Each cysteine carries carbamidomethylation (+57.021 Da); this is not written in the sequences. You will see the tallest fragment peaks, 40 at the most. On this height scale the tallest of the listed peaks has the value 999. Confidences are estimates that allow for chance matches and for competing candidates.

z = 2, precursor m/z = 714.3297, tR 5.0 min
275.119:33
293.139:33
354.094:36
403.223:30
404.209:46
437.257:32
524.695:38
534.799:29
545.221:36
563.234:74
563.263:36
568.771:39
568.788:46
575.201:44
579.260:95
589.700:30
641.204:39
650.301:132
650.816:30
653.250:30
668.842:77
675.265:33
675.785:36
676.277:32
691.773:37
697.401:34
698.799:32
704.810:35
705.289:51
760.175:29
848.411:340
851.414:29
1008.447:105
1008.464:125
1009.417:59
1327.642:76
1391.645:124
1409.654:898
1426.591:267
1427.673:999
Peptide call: QYKCPSCSNKR
Probability correct: 0.98
Calculated mass: 1426.6446 Da | Intensity explained: 16% | Order taken from the database: P5-N9, K10-R11
Identified fragments:
b9^2+: 563.234
y9^2+: 568.771
y10^2+: 650.301
y7: 848.411
y8: 1008.447

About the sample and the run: Material from Arabidopsis thaliana was analysed. The sample: material: seedlings; time: 10 days; extract: anti-GFP immunoprecipitation. Digestion protease: trypsin. The instrument was timsTOF Pro, and the fragmentation method was CID.